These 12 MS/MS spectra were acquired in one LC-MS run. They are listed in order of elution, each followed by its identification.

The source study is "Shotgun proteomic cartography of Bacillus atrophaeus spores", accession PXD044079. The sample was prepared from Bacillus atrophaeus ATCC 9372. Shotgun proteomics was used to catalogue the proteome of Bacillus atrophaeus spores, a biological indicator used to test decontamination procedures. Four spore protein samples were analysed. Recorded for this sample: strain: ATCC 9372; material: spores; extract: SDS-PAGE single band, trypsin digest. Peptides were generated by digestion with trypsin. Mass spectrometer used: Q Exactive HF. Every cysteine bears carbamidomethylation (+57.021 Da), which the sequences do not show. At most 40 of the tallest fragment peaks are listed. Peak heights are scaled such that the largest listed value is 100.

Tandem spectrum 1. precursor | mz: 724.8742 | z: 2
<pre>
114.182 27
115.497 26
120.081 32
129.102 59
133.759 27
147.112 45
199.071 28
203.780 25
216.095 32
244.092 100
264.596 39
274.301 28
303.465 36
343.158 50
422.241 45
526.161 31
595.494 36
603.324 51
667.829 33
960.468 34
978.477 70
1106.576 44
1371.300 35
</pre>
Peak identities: 147.112 -> y(1) +K, 422.241 -> y(3) +FQ, 978.477 -> y(8), 1106.576 -> y(9) +K, 603.324 -> y(10)++ +V, 244.092 -> b(2) +NE, 343.158 -> b(3) +V, 129.102 -> y(1)-H2O, 960.468 -> y(8)-H2O, 216.095 -> a(2), 120.081 -> imm(F)
Ranking:
#1 NEVKEQEAVFQK: highly likely
Theoretical neutral mass: 1447.7307 Da
Observed mass: 1447.734 Da

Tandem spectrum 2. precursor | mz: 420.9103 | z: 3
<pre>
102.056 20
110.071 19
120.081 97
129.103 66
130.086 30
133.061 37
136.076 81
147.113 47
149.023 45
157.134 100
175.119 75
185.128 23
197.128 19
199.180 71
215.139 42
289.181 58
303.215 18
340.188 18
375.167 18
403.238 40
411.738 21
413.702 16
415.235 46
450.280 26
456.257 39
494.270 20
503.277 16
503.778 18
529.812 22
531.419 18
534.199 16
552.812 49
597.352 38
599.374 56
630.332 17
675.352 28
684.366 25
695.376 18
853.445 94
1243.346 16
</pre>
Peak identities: 175.119 -> y(1) +R, 289.181 -> y(4)++ +RFV, 403.238 -> y(6)++ +LD, 503.277 -> y(8)++ +AE, 552.812 -> y(9)++ +V, 456.257 -> b(4), 684.366 -> b(6) +LD, 494.270 -> b(8)++ +RF, 675.352 -> y(5)-NH3, 120.081 -> b(2)-NH3++, 415.235 -> parent-NH3+++, 102.056 -> imm(E), 503.778 -> y(8)++ isotope
Ranking:
#1 RVAELDRFVR: almost certain
Theoretical neutral mass: 1259.7099 Da
Observed mass: 1259.709 Da

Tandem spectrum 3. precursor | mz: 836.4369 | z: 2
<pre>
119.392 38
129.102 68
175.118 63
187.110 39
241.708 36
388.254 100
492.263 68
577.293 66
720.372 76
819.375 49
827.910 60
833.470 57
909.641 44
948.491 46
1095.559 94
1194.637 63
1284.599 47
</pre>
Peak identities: 388.254 -> y(4), 833.470 -> y(8), 948.491 -> y(9) +D, 1095.559 -> y(10) +F, 1194.637 -> y(11) +V, 577.293 -> b(5), 1284.599 -> b(11), 129.102 -> y(1)-H2O, 827.910 -> parent-NH3++
Ranking:
#1 KGYEVFDTKTDGAIK: highly likely
Theoretical neutral mass: 1670.8516 Da
Observed mass: 1670.859 Da

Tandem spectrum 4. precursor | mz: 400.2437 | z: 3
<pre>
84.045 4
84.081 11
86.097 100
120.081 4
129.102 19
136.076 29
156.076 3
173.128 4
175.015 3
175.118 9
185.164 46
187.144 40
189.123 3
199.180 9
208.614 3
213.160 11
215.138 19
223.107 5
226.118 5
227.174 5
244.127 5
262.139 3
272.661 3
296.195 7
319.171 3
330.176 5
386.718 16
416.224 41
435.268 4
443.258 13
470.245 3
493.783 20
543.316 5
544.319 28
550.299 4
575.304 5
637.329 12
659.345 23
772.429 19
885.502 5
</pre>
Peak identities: 175.118 -> y(1) +R, 319.171 -> y(3) +SG, 416.224 -> y(4) +P, 208.614 -> y(4)++, 544.319 -> y(5) +K, 272.661 -> y(5)++, 659.345 -> y(6) +D, 330.176 -> y(6)++, 772.429 -> y(7) +L, 386.718 -> y(7)++, 443.258 -> y(8)++ +L, 493.783 -> y(9)++ +T, 543.316 -> y(10)++ +V, 213.160 -> b(2) +IV, 296.195 -> b(3)-H2O, 185.164 -> a(2), 187.144 -> int TL-CO, 199.180 -> int LL-CO, 215.138 -> int TL, 227.174 -> int LL, 244.127 -> int DK, 84.081 -> imm(K-NH3), 86.097 -> imm(L/I)
Ranking:
#1 IVTLLDKPSGR: almost certain
Theoretical neutral mass: 1197.7081 Da
Observed mass: 1197.709 Da

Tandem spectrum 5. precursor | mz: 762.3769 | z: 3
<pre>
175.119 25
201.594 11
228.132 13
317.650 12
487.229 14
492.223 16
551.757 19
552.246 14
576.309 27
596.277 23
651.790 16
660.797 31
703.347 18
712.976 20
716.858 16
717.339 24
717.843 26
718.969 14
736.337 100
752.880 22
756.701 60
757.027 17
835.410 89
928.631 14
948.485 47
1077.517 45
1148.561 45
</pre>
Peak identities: 175.119 -> y(1) +R, 576.309 -> y(5), 736.337 -> y(6) +C, 835.410 -> y(7) +V, 948.485 -> y(8) +L, 1077.517 -> y(9) +E, 1148.561 -> y(10) +A, 492.223 -> b(5)-NH3, 487.229 -> b(9)-NH3++, 596.277 -> b(11)-NH3++, 660.797 -> b(12)-NH3++, 716.858 -> b(13)-H2O++, 717.339 -> b(13)-NH3++, 756.701 -> parent-NH3+++, 717.843 -> b(13)-NH3++ isotope
Ranking:
#1 QTAAHHTDKFAELVCSNSLR: highly likely
Theoretical neutral mass: 2284.1019 Da
Observed mass: 2284.109 Da

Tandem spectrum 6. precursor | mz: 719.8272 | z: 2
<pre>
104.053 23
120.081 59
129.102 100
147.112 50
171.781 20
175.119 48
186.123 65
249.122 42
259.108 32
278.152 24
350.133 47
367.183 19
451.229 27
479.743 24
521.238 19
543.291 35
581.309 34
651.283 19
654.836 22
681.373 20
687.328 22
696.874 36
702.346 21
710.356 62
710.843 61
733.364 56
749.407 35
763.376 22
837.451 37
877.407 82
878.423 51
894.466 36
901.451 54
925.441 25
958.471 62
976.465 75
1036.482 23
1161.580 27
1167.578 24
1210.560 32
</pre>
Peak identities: 175.119 -> y(1) +R, 733.364 -> y(6), 367.183 -> y(6)++, 901.451 -> y(8) +PA, 451.229 -> y(8)++, 958.471 -> y(9) +G, 479.743 -> y(9)++, 350.133 -> b(3) +SDF, 837.451 -> y(8)-CH4SO, 104.053 -> imm(M), 120.081 -> imm(F)
Ranking:
#1 SDFMGPAPM(+15.99)SQVR: highly likely
Theoretical neutral mass: 1437.6381 Da
Observed mass: 1437.640 Da

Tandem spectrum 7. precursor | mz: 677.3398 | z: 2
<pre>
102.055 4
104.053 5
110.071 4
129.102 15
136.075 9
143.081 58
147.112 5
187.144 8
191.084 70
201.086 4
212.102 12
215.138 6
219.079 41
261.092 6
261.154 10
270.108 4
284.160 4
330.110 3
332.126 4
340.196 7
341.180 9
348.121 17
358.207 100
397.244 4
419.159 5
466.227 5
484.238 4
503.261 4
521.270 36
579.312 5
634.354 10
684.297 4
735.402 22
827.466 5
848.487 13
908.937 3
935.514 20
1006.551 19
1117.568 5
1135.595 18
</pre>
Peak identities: 147.112 -> y(1) +K, 261.154 -> y(2) +N, 358.207 -> y(3) +P, 521.270 -> y(4) +Y, 634.354 -> y(5) +L, 735.402 -> y(6) +T, 848.487 -> y(7) +L, 935.514 -> y(8) +S, 1006.551 -> y(9) +A, 1135.595 -> y(10) +E, 219.079 -> b(2) +SM, 348.121 -> b(3) +E, 419.159 -> b(4) +A, 129.102 -> y(1)-H2O, 340.196 -> y(3)-H2O, 341.180 -> y(3)-NH3, 503.261 -> y(4)-H2O, 330.110 -> b(3)-H2O, 191.084 -> a(2), 187.144 -> int LT-CO, 201.086 -> int EA, 212.102 -> int PN, 215.138 -> int LT, 332.126 -> int MEA, 102.055 -> imm(E), 104.053 -> imm(M), 136.075 -> imm(Y)
Ranking:
#1 SMEASLTLYPNK: almost certain
Theoretical neutral mass: 1352.6646 Da
Observed mass: 1352.665 Da

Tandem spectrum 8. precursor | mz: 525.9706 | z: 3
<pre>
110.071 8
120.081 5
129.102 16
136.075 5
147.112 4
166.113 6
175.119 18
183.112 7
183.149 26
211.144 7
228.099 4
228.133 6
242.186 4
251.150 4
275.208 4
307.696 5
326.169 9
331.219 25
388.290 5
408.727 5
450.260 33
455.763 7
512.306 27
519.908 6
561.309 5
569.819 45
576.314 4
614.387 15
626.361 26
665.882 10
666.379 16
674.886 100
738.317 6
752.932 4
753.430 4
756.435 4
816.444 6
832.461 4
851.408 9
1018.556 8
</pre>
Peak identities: 175.119 -> y(1) +R, 331.219 -> y(2) +R, 166.113 -> y(2)++, 455.763 -> y(7)++, 512.306 -> y(8)++ +I, 569.819 -> y(9)++ +D, 626.361 -> y(10)++ +I, 674.886 -> y(11)++ +P, 450.260 -> y(11)+++, 752.932 -> y(13)++ +GV, 228.133 -> b(3) +AGV, 666.379 -> b(7), 756.435 -> y(6)-NH3, 561.309 -> y(9)-NH3++, 665.882 -> y(11)-H2O++, 183.149 -> int PI-CO, 211.144 -> int PI, 251.150 -> int IH, 326.169 -> int PID, 576.314 -> int PIDIH, 110.071 -> imm(H), 753.430 -> y(13)++ isotope
Ranking:
#1 AGVPIDIHLTLDRR: almost certain
Theoretical neutral mass: 1574.8893 Da
Observed mass: 1574.890 Da

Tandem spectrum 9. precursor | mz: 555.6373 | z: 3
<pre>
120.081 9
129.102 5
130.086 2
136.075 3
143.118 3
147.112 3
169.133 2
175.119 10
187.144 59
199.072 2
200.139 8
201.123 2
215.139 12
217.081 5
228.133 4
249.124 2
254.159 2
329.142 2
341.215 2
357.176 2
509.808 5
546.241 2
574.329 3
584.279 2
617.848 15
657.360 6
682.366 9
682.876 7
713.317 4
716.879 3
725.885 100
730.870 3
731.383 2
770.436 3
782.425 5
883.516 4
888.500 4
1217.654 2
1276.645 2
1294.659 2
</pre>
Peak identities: 175.119 -> y(1) +R, 509.808 -> y(8)++, 574.329 -> y(9)++ +E, 617.848 -> y(10)++ +S, 682.366 -> y(11)++ +E, 725.885 -> y(12)++ +S, 782.425 -> y(13)++ +L, 215.139 -> b(2) +TL, 888.500 -> y(7)-NH3, 1217.654 -> y(10)-NH3, 716.879 -> y(12)-H2O++, 187.144 -> a(2), 199.072 -> int SE-H2O, 201.123 -> int LS, 217.081 -> int SE, 341.215 -> int QLV, 136.075 -> imm(Y)
Ranking:
#1 TLSESEIYAQLVRR: almost certain
Theoretical neutral mass: 1663.8893 Da
Observed mass: 1663.890 Da

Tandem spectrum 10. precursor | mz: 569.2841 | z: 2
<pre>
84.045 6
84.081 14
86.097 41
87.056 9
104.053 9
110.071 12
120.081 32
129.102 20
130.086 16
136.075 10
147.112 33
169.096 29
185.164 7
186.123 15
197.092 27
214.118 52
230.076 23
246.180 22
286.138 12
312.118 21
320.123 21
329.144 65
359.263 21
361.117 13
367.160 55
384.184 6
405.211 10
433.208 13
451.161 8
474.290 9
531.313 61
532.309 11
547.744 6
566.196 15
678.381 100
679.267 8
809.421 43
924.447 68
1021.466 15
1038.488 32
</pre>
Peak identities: 147.112 -> y(1) +K, 246.180 -> y(2) +V, 359.263 -> y(3) +I, 474.290 -> y(4) +D, 531.313 -> y(5) +G, 678.381 -> y(6) +F, 809.421 -> y(7) +M, 405.211 -> y(7)++, 924.447 -> y(8) +D, 1038.488 -> y(9) +N, 214.118 -> b(2) +VN, 329.144 -> b(3) +D, 129.102 -> y(1)-H2O, 130.086 -> y(1)-NH3, 1021.466 -> y(9)-NH3, 197.092 -> b(2)-NH3, 312.118 -> b(3)-NH3, 186.123 -> a(2), 230.076 -> int ND, 286.138 -> int GDI, 320.123 -> int FGD, 361.117 -> int NDM, 433.208 -> int FGDI, 451.161 -> int DMFG, 84.081 -> imm(K-NH3), 86.097 -> imm(L/I), 87.056 -> imm(N), 104.053 -> imm(M), 120.081 -> imm(F)
Ranking:
#1 VNDMFGDIVK: almost certain
Theoretical neutral mass: 1136.5536 Da
Observed mass: 1136.554 Da

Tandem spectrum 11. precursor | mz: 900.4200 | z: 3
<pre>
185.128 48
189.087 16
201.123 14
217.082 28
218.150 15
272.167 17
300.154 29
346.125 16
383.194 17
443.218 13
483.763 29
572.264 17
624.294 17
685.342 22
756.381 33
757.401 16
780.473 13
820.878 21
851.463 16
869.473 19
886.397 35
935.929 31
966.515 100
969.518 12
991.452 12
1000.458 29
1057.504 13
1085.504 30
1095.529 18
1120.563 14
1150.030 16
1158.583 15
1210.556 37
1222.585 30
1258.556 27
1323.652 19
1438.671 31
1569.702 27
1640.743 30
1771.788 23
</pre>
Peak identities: 218.150 -> y(2) +AK, 624.294 -> y(5) +NEY, 851.463 -> y(7) +KV, 1095.529 -> y(9) +ED, 1210.556 -> y(10) +D, 1323.652 -> y(11) +I, 1438.671 -> y(12) +D, 1569.702 -> y(13) +M, 1640.743 -> y(14) +A, 820.878 -> y(14)++, 1771.788 -> y(15) +M, 886.397 -> y(15)++, 935.929 -> y(16)++ +V, 1000.458 -> y(17)++ +E, 1085.504 -> y(19)++ +GL, 1150.030 -> y(20)++ +E, 185.128 -> b(2) +AL, 201.123 -> y(2)-NH3, 991.452 -> y(17)-H2O++, 383.194 -> b(4)-H2O, 189.087 -> int SE-CO, 217.082 -> int SE, 300.154 -> int EGL, 346.125 -> int SEE
Ranking:
#1 ALSEEGLEVMAMDIDEDKVNEYAK: almost certain
Theoretical neutral mass: 2698.2354 Da
Observed mass: 2698.238 Da

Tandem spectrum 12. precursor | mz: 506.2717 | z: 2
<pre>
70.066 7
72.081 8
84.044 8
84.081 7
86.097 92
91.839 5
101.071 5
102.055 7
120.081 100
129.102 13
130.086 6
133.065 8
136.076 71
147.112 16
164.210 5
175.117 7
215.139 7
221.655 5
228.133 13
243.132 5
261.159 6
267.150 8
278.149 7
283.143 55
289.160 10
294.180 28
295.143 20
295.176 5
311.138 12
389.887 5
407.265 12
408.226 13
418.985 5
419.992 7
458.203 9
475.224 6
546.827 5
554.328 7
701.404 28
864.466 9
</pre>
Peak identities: 147.112 -> y(1) +K, 294.180 -> y(2) +F, 407.265 -> y(3) +L, 554.328 -> y(4) +F, 701.404 -> y(5) +F, 864.466 -> y(6) +Y, 311.138 -> b(2) +FY, 458.203 -> b(3) +F, 129.102 -> y(1)-H2O, 130.086 -> y(1)-NH3, 283.143 -> a(2), 261.159 -> int FL, 267.150 -> int FF-CO, 295.143 -> int FF, 408.226 -> int FFL, 84.081 -> imm(K-NH3), 86.097 -> imm(L/I), 120.081 -> imm(F), 136.076 -> imm(Y)
Ranking:
#1 FYFFLFK: almost certain
Theoretical neutral mass: 1010.5266 Da
Observed mass: 1010.529 Da